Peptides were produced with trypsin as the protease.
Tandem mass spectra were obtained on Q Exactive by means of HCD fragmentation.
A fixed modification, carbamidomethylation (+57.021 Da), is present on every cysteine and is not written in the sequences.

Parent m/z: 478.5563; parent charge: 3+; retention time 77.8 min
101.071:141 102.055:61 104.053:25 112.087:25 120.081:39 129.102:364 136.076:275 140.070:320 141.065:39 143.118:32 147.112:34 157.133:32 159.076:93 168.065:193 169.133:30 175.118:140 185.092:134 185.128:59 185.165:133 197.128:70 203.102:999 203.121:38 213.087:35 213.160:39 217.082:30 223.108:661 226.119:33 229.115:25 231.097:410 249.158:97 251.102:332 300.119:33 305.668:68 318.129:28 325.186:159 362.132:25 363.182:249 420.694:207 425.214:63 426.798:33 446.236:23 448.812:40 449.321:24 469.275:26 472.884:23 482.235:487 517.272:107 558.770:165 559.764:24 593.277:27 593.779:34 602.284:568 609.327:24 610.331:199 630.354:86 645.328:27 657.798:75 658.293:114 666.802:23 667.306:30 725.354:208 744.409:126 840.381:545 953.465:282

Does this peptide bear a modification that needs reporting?
No, none.

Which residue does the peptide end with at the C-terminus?
Arginine [R].

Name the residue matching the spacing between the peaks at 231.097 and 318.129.
Difference 87.032, in line with serine (S) (residue mass 87.032).

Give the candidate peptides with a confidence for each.
TESYIDDKGSYR, very strong

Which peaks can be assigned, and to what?
102.055: immonium E, 112.087: immonium R-NH3, 136.076: immonium Y, 175.118: y(1), 203.102: a(2), 213.087: b(2)-H2O, 217.082: int(ES), 223.108: int(SY-CO), 231.097: b(2), 251.102: int(SY), 300.119: b(3)-H2O, 305.668: y(5)^2, 318.129: b(3), 363.182: y(6)^2, 420.694: y(7)^2, 425.214: y(3), 472.884: parent-NH3^3, 482.235: y(4), 558.770: y(9)^2, 593.277: y(10)-H2O^2, 593.779: y(10)-H2O^2 M+1, 602.284: y(10)^2, 610.331: y(5), 657.798: y(11)-H2O^2, 658.293: y(11)-NH3^2, 666.802: y(11)^2, 667.306: y(11)^2 M+1, 725.354: y(6), 840.381: y(7), 953.465: y(8)

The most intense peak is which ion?
m/z 203.102 is identified as a(2), representing the first 2 residues (TE), charge 1+, minus CO.

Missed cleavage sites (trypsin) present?
Yes; the enzyme missed 1, after K8.

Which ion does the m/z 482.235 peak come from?
The signal at m/z 482.235 is annotated y(4): the last 4 residues (GSYR), charge 1+.

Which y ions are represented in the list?
y1, y3, y4, y5, y6, y7, y8, y9, y10 and y11.